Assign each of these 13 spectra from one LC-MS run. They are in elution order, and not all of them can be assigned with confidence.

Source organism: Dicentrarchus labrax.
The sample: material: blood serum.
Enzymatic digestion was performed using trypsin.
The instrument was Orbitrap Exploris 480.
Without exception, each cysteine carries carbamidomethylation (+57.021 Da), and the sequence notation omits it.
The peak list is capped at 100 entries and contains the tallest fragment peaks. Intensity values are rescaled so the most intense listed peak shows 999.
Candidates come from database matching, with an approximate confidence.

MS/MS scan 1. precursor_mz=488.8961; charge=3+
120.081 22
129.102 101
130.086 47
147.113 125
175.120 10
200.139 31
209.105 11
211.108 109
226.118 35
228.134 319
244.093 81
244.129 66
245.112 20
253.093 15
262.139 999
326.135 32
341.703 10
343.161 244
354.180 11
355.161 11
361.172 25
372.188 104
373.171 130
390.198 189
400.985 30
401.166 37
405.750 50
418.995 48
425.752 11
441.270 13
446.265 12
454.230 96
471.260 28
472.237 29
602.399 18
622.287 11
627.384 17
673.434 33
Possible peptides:
1. (ac)-ADNRDKTTDQMK, probability 0.55
Peak labels:
129.102 → y1-H2O
130.086 → y1-NH3
147.113 → y1
622.287 → y5

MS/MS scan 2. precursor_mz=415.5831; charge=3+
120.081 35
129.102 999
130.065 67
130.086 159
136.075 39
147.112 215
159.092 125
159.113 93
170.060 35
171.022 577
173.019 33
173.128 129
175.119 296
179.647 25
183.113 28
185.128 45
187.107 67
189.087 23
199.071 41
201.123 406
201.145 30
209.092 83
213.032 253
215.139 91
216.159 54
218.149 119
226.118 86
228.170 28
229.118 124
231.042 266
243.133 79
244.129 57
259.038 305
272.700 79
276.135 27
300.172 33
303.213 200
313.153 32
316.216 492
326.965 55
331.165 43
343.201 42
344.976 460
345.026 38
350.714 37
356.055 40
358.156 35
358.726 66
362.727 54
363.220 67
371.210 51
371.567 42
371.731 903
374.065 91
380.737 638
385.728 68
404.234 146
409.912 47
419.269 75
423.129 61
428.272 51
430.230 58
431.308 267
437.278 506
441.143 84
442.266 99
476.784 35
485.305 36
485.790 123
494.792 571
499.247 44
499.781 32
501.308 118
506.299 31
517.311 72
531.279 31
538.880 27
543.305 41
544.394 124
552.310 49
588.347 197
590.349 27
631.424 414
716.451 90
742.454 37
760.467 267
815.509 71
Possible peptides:
1. DKSVVKAIWAK, probability 0.99
Chemical formula: C58H97N15O15
Precursor mass error: -1.1 ppm
Peak labels:
129.102 → y1-H2O
130.086 → y1-NH3
147.112 → y1
159.092 → immonium W
201.123 → y2-NH3
218.149 → y2
226.118 → b2-H2O
244.129 → b2
313.153 → b3-H2O
331.165 → b3
358.726 → y6^2+
404.234 → y3
409.912 → precursor-NH3^3+
430.230 → b4
501.308 → y9^2+
517.311 → y4
588.347 → y5
716.451 → y6
815.509 → y7

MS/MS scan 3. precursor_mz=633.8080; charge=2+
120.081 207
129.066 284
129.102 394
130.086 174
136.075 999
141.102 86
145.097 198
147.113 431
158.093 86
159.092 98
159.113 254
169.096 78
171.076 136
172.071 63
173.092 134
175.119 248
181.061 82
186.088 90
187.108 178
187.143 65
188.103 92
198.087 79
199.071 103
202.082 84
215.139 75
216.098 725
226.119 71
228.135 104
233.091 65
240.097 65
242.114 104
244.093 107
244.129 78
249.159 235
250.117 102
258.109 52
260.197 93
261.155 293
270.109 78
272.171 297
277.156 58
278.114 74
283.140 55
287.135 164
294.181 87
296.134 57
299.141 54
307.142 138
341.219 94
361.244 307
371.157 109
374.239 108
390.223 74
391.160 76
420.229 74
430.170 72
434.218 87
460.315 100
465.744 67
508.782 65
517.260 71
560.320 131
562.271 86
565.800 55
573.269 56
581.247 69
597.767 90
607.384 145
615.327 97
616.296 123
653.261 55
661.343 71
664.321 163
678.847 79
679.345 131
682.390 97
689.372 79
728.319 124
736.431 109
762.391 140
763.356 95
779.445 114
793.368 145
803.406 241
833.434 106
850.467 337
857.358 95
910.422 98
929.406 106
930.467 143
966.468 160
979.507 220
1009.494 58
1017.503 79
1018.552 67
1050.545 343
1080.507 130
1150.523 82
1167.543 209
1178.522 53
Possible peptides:
1. VSNYNEWINK, probability 0.99
Chemical formula: C57H83N15O18
Precursor mass error: -2.1 ppm
Peak labels:
129.102 → y1-H2O
130.086 → y1-NH3
136.075 → immonium Y
147.113 → y1
159.092 → immonium W
159.113 → a2
169.096 → b2-H2O
187.108 → b2
244.129 → y2-NH3
261.155 → y2
283.140 → b3-H2O
374.239 → y3
430.170 → internal-NEW
560.320 → y4
803.406 → y6
966.468 → y7
1080.507 → y8
1150.523 → y9-NH3
1167.543 → y9
Likely co-fragmented peptide: TNAENEFVTIK [z=2] - b2 216.098, y2 260.197, b3 287.135, y3 361.244, y4 460.315, y5 607.384, y7 850.467, y8 979.507, y9 1050.545

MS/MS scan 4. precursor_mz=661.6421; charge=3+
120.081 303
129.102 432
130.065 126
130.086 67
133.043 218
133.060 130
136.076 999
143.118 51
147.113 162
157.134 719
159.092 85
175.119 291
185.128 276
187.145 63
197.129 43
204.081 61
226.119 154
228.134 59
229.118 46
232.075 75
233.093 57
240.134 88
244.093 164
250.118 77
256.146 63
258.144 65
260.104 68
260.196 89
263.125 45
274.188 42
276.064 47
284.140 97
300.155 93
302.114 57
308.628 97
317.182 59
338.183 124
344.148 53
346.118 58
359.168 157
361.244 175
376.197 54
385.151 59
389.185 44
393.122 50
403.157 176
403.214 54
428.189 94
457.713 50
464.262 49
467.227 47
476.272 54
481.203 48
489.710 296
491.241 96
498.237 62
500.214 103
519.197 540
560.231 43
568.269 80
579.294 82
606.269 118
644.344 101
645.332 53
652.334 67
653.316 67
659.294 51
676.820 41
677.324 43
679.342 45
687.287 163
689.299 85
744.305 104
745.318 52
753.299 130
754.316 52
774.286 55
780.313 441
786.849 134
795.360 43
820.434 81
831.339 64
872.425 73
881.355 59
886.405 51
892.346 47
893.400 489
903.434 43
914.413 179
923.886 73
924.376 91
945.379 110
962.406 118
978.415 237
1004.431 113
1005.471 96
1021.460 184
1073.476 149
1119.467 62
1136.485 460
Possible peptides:
1. EKMIVQFEPQM(ox)DGCVR, probability 0.90
Chemical formula: C83H135N23O27S3
Precursor mass error: -0.8 ppm
Peak labels:
120.081 → immonium F
133.043 → immonium C(cam)
175.119 → y1
240.134 → b2-H2O
258.144 → b2
274.188 → y2
389.185 → b3
457.713 → y8-CH4SO^2+
481.203 → y8-NH3^2+
489.710 → y8^2+
491.241 → y4
606.269 → y5
689.299 → y6-CH4SO
753.299 → y6
881.355 → y7
914.413 → y8-CH4SO
978.415 → y8

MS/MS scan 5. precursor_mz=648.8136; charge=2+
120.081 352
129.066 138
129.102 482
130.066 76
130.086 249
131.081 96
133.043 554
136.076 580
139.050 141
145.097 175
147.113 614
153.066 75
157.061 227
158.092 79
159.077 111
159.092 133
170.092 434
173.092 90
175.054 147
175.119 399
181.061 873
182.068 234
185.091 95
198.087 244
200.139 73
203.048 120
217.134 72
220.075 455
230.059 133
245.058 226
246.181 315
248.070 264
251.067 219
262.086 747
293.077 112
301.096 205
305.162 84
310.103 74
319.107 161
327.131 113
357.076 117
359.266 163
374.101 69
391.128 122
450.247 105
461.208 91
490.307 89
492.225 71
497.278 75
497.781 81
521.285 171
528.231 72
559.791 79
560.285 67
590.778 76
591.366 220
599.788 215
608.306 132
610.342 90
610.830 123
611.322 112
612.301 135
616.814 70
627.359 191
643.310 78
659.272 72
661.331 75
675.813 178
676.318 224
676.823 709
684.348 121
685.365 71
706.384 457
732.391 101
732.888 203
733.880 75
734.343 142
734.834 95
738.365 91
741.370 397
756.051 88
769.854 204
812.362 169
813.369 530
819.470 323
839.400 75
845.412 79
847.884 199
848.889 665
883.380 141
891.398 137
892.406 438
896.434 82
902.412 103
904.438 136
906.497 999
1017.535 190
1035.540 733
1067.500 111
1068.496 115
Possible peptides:
1. NM(ox)ESLDTMLVK, probability 0.99
Chemical formula: C53H93N13O20S2
Precursor mass error: +1.9 ppm
Peak labels:
129.102 → y1-H2O
130.086 → y1-NH3
147.113 → y1
198.087 → b2-CH4SO
245.058 → b2-NH3
246.181 → y2
262.086 → b2
327.131 → b3-CH4SO
359.266 → y3
374.101 → b3-NH3
391.128 → b3
461.208 → internal-LDTM
490.307 → y4
616.814 → precursor-CH4SO^2+
706.384 → y6
819.470 → y7
906.497 → y8
1017.535 → y9-H2O
1035.540 → y9
Likely co-fragmented peptide: CSASADERYYGYAGAFR [z=3] - y1 175.119, b2 248.070, b3 319.107, y4 450.247, y5 521.285, y6 684.348, y7 741.370, y9 1067.500

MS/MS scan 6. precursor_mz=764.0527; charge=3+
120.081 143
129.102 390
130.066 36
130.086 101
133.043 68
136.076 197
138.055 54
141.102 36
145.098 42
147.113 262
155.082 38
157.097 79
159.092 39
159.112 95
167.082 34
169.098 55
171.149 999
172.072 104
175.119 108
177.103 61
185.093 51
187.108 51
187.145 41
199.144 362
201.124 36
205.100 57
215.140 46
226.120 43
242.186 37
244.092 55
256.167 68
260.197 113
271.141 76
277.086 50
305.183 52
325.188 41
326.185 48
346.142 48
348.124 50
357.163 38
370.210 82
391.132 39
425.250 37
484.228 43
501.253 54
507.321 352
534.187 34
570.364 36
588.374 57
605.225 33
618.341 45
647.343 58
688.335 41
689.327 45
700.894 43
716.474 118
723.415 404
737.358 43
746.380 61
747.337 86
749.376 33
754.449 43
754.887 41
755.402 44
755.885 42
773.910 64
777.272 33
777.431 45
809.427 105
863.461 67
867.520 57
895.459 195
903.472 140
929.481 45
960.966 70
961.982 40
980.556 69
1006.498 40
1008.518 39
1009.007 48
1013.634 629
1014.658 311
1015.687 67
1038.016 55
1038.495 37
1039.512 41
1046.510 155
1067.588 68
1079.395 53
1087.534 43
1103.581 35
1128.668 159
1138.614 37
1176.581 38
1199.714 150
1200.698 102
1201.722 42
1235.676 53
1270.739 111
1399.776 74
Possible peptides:
1. VVGNMGDAM(ox)EAADP(ox)AIKNTLLK, probability 0.99
Chemical formula: C96H164N26O34S2
Precursor mass error: +0.8 ppm
Peak labels:
129.102 → y1-H2O
130.086 → y1-NH3
147.113 → y1
157.097 → internal-VG
171.149 → a2
172.072 → internal-GN
185.093 → internal-P(ox)A
187.145 → y3^2+
199.144 → b2
215.140 → internal-TL
242.186 → y2-H2O
244.092 → internal-GDA
256.167 → b3
260.197 → y2
271.141 → internal-VGN
277.086 → internal-M(ox)E
348.124 → internal-AM(ox)E
370.210 → b4
391.132 → internal-GDAM(ox)
484.228 → b5-NH3
501.253 → b5
507.321 → y9^2+
570.364 → y5-H2O
588.374 → y5
716.474 → y6
773.910 → y14^2+
777.431 → y15-CH4SO^2+
809.427 → y15^2+
863.461 → y17-CH4SO^2+
895.459 → y17^2+
960.966 → y18^2+
1009.007 → y19-H2O^2+
1013.634 → y9
1046.510 → y20^2+
1087.534 → y21-NH3^2+
1128.668 → y10
1199.714 → y11
1270.739 → y12
1399.776 → y13
Likely co-fragmented peptide: GFSPASGSIPGPPVTR [z=2] - y1 175.119, b2 205.100, y7 723.415, y10 980.556, y11 1067.588, y13 1235.676

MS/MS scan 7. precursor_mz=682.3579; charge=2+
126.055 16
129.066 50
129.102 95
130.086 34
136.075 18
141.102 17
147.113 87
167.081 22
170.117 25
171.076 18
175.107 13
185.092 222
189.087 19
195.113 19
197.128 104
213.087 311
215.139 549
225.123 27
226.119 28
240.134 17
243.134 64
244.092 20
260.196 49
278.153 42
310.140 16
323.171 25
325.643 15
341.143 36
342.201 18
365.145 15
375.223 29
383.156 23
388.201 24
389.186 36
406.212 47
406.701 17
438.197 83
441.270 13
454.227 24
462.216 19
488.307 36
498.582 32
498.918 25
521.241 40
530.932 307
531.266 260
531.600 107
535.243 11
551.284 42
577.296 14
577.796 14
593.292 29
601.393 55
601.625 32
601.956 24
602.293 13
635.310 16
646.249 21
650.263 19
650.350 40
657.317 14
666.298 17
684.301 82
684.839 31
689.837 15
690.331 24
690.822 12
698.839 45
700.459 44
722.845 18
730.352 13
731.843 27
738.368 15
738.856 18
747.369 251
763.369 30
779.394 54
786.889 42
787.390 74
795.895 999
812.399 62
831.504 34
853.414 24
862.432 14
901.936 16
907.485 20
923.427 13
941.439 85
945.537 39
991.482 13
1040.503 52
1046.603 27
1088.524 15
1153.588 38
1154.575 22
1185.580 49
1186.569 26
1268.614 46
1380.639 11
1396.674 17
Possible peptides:
1. ESTTNMVILDIK, probability 0.90
Chemical formula: C58H102N14O21S
Precursor mass error: -3.8 ppm
Peak labels:
129.102 → y1-H2O
130.086 → y1-NH3
147.113 → y1
189.087 → a2
260.196 → y2
375.223 → y3
488.307 → y4
601.393 → y5
646.249 → b6-H2O
700.459 → y6
831.504 → y7
945.537 → y8

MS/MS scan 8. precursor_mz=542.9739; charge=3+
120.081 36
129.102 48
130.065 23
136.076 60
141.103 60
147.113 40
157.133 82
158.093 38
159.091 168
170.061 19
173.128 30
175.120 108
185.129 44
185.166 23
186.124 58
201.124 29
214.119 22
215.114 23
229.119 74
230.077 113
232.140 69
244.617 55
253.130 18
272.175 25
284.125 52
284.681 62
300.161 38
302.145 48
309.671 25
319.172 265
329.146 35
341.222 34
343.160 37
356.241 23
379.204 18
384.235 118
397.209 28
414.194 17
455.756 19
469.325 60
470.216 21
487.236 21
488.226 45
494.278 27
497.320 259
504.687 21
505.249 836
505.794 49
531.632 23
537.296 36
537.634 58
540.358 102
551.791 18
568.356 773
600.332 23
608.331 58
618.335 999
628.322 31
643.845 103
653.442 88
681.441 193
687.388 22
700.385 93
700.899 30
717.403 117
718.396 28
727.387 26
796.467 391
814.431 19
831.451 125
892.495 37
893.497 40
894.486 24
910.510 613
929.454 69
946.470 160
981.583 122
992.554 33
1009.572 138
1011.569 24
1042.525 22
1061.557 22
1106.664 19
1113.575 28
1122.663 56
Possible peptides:
1. RGGIIAIDNVLWSGR, probability 0.99
Chemical formula: C72H119N23O20
Precursor mass error: -0.2 ppm
Peak labels:
157.133 → internal-IA-CO
158.093 → y1-NH3
159.091 → immonium W
175.120 → y1
185.129 → internal-IA
186.124 → internal-NV-CO
201.124 → internal-ID-CO
214.119 → internal-NV
215.114 → y2-NH3
229.119 → internal-ID
230.077 → internal-DN
232.140 → y2
244.617 → y4-NH3^2+
253.130 → y4^2+
284.681 → b6^2+
302.145 → y3-NH3
309.671 → y5^2+
319.172 → y3
329.146 → internal-DNV
341.222 → b7^2+
343.160 → internal-IDN
356.241 → a4
384.235 → b4
414.194 → internal-AIDN
455.756 → b9^2+
469.325 → a5
487.236 → y4-H2O
488.226 → y4-NH3
497.320 → b5
505.249 → y4
537.296 → precursor-NH3^3+
537.634 → precursor-NH3^3+ isotope
540.358 → a6
568.356 → b6
618.335 → y5
653.442 → a7
681.441 → b7
717.403 → y6
727.387 → y14-NH3^2+
796.467 → b8
831.451 → y7
892.495 → b9-H2O
893.497 → b9-H2O isotope
910.510 → b9
929.454 → y8-NH3
946.470 → y8
981.583 → a10
992.554 → b10-NH3
1009.572 → b10
1042.525 → y9-NH3
1113.575 → y10-NH3
1122.663 → b11

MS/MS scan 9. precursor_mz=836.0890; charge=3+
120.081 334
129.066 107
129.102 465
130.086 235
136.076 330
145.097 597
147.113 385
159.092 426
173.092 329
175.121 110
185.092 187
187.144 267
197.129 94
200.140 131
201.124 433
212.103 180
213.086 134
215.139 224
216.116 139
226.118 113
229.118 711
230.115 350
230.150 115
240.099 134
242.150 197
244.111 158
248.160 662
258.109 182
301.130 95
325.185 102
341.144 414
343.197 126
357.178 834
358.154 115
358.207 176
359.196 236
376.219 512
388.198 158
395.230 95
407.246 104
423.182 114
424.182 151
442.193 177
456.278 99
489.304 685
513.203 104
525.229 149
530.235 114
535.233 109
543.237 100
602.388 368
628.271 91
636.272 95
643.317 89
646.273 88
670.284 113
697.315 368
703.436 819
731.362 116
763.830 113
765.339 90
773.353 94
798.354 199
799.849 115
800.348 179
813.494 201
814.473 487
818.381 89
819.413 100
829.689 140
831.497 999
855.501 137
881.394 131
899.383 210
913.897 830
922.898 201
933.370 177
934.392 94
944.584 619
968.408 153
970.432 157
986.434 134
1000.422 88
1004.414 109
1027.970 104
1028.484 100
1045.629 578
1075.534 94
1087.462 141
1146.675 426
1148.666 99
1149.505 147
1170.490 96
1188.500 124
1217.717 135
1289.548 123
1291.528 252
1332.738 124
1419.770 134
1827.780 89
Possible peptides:
1. VEQPDQTTSTSDATTLQTLLQTK, probability 0.99
Chemical formula: C104H176N28O43
Precursor mass error: +0.2 ppm
Peak labels:
129.102 → y1-H2O
130.086 → y1-NH3
145.097 → internal-AT-CO
147.113 → y1
173.092 → internal-AT
185.092 → internal-PD-CO
187.144 → internal-TL-CO
197.129 → internal-TL-H2O
201.124 → a2
212.103 → internal-QT-H2O
213.086 → internal-PD
215.139 → internal-TL
226.118 → internal-QP
229.118 → b2
230.115 → internal-QT
230.150 → y2-H2O
240.099 → internal-EQ-H2O
242.150 → internal-LQ
248.160 → y2
258.109 → internal-EQ
325.185 → internal-TLQ-H2O
341.144 → internal-QPD
343.197 → internal-TLQ
357.178 → b3
358.207 → y3-H2O
359.196 → y3-NH3
376.219 → y3
407.246 → y7-H2O^2+
442.193 → internal-PDQT
456.278 → internal-LQTL
489.304 → y4
543.237 → internal-PDQTT
602.388 → y5
697.315 → b6
703.436 → y6
814.473 → y7-NH3
831.497 → y7
881.394 → b8-H2O
944.584 → y8
1045.629 → y9
1146.675 → y10
1217.717 → y11
1289.548 → b12
1332.738 → y12
1419.770 → y13

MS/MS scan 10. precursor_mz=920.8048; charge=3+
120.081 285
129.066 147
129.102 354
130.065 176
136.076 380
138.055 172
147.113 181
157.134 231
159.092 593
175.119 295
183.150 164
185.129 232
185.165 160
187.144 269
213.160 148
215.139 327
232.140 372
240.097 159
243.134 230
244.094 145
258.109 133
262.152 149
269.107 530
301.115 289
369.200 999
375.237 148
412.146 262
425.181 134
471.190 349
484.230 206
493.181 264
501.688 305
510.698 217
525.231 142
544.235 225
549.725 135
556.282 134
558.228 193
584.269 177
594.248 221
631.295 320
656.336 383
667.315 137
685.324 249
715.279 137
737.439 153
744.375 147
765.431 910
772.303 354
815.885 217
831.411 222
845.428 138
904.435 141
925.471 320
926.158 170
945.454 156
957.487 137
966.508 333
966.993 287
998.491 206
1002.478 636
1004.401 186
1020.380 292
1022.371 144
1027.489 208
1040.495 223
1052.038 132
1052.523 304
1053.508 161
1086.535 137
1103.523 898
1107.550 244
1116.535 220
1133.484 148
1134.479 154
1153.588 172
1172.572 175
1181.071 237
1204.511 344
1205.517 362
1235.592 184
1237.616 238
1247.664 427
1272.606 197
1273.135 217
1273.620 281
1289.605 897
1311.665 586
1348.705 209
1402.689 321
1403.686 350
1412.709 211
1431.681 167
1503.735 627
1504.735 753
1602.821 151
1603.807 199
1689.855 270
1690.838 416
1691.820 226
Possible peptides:
1. KVNFYIPPM(ox)EITPSDM(ox)TYLILSR, probability 0.90
Chemical formula: C126H198N28O37S2
Precursor mass error: +0.4 ppm
Peak labels:
120.081 → immonium F
136.076 → immonium Y
175.119 → y1
262.152 → y2
375.237 → y3
656.336 → y11^2+
737.439 → a6
765.431 → b6
998.491 → y17^2+
1247.664 → y11-CH4SO
1311.665 → y11
1348.705 → b11
1412.709 → y12

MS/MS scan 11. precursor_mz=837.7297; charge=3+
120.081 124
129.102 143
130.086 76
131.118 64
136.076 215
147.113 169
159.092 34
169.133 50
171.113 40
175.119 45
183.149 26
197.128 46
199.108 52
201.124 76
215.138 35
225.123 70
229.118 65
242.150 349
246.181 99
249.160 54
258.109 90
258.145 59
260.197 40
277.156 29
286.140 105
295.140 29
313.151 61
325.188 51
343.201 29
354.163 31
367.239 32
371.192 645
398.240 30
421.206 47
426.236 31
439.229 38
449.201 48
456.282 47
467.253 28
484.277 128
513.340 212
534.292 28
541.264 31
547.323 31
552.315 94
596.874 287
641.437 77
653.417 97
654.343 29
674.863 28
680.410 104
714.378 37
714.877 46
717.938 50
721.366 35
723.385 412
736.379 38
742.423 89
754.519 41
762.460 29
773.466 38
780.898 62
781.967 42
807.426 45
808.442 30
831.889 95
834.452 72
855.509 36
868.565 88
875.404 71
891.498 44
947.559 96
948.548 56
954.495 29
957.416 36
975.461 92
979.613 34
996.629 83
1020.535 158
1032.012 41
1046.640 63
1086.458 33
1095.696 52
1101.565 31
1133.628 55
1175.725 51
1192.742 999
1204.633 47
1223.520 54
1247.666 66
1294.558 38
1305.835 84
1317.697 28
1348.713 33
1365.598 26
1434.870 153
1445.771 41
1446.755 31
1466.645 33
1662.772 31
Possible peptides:
1. DGLYLSLSPVTAAHEGEYACMVK, probability 0.90
Chemical formula: C110H171N27O36S2
Precursor mass error: -5.9 ppm
Peak labels:
129.102 → y1-H2O
130.086 → y1-NH3
136.076 → immonium Y
147.113 → y1
246.181 → y2
258.145 → a3
286.140 → b3
421.206 → a4
449.201 → b4
831.889 → y15^2+
875.404 → y16^2+
957.416 → y8
975.461 → y18^2+
1032.012 → y19^2+
1086.458 → y9
1223.520 → y10
1294.558 → y11
1365.598 → y12
1466.645 → y13
1662.772 → y15

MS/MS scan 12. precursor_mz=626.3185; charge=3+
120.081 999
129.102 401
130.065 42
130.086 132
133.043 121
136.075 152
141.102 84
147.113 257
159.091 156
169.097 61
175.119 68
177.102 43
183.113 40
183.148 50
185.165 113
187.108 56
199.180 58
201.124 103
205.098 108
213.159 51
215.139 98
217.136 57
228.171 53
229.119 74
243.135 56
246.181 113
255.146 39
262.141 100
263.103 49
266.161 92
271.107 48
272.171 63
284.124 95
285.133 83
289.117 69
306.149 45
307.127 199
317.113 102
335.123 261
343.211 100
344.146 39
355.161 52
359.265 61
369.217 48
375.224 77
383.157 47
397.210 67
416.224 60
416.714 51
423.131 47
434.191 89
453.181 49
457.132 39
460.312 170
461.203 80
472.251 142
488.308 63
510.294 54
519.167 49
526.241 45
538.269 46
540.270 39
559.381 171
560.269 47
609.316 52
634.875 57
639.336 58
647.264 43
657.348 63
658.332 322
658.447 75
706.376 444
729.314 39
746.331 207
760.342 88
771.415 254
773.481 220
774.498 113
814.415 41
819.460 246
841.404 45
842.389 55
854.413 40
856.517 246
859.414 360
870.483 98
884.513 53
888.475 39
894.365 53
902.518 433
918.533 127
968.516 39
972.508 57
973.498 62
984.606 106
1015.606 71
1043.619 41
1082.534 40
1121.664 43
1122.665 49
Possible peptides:
1. FTDIGSDSALVIWEAPR, probability 0.90
Chemical formula: C85H129N21O27
Precursor mass error: -1.6 ppm
Peak labels:
120.081 → immonium F
159.091 → immonium W
175.119 → y1
255.146 → y2-NH3
272.171 → y2
343.211 → y3
472.251 → y4
658.332 → y5
771.415 → y6
870.483 → y7

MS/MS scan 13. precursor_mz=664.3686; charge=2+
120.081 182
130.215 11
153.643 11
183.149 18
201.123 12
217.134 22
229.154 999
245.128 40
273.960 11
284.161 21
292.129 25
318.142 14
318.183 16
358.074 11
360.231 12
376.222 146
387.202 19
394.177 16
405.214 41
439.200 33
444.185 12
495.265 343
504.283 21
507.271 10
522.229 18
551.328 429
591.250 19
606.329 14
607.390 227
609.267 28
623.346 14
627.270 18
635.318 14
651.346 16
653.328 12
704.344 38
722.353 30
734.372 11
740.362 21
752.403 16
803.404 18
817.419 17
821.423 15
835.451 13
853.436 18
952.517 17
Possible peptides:
1. LSTFSGFLVFPL, probability 0.90
Chemical formula: C67H98N12O16
Precursor mass error: +0.2 ppm
Peak labels:
120.081 → immonium F
201.123 → b2
217.134 → internal-FP-CO
229.154 → y2
245.128 → internal-FP
284.161 → b3-H2O
292.129 → internal-FSG
318.183 → internal-GFL
376.222 → y3
405.214 → internal-SGFL
439.200 → internal-FSGF
722.353 → b7-H2O
740.362 → b7
853.436 → b8
952.517 → b9